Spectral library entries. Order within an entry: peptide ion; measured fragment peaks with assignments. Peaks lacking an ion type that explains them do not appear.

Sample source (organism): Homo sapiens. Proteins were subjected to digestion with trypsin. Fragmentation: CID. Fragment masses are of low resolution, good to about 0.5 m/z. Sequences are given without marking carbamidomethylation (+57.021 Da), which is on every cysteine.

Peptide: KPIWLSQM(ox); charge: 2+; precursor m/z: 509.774
166.09:0.084 = y1+
321.36:0.108 = b3-H2O+
339.45:0.264 = b3+
381.34:0.271 = y3+
382.24:0.093 = y3+ isotope
477.42:0.079 = y4-NH3+
494.42:0.597 = y4+
495.34:0.114 = y4+ isotope
501.01:1.000 = prec-H2O++
525.42:0.276 = b4+
526.41:0.089 = b4+ isotope
638.55:0.494 = b5+
639.57:0.143 = b5+ isotope
680.47:0.253 = y5+
725.70:0.151 = b6+
853.69:0.448 = b7+
854.81:0.182 = b7+ isotope
Probability correct: 0.95